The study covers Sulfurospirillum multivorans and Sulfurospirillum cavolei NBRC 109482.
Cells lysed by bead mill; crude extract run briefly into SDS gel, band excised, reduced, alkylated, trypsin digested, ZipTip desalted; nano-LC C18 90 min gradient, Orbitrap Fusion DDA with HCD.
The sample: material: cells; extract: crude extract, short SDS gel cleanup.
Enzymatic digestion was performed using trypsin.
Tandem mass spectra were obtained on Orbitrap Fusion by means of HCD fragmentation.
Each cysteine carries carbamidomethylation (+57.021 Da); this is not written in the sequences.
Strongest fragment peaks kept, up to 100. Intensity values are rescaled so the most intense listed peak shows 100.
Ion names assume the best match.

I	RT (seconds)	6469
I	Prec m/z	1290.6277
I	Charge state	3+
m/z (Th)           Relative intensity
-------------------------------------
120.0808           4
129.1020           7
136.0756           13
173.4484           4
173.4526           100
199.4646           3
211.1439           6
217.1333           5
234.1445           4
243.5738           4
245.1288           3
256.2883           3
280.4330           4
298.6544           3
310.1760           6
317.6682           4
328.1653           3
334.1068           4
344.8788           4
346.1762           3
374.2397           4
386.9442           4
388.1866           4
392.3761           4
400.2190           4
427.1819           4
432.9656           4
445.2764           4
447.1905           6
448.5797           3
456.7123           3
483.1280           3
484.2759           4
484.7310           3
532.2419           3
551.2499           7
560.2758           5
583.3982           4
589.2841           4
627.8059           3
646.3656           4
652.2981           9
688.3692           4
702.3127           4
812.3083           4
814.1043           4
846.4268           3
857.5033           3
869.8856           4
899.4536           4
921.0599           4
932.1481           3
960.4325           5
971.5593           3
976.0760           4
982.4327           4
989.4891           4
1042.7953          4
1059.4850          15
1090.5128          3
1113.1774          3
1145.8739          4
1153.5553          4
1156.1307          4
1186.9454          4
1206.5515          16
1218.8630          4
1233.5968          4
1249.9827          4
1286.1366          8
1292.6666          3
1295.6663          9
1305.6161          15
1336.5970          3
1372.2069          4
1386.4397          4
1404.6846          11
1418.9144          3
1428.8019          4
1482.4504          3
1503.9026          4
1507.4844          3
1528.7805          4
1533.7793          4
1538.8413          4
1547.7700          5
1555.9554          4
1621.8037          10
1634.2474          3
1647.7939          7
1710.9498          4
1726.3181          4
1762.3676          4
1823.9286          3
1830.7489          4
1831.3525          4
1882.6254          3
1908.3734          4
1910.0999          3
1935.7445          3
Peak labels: 310.18 -> y_2 +YK, 899.45 -> y_7, 1059.49 -> y_8 +C, 1206.55 -> y_9 +F, 1305.62 -> y_10 +V, 1404.68 -> y_11 +V, 846.43 -> y_14(2+) +STV, 334.11 -> b_3 +SDM, 447.19 -> b_4 +L, 560.28 -> b_5 +L, 688.37 -> b_6 +K, 1647.79 -> b_15, 1233.60 -> b_23(2+), 129.10 -> y_1-H2O, 627.81 -> b_12-H2O(2+), 328.17 -> internal PFT-H2O, 346.18 -> internal PFT, 427.18 -> internal PEAE, 532.24 -> internal PFTAD, 120.08 -> imm F, 136.08 -> imm Y
Candidate: SDMLLKPEAESAFLDPFTADSTVVVFCDVFDIYK
Probability correct: 90%
Modifications: only the fixed ones
Molecular formula: C177H265N37O56S2
Theoretical neutral mass: 3868.8467 Da
Error: +3.8 ppm
Intensity explained: 25%
Cleavages seen: 12 of 33
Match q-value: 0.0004
Species: Sulfurospirillum multivorans
Order taken from the database: S1-M3, P7-D15, P16-D20, S21-V23, D28-I32, Y33-K34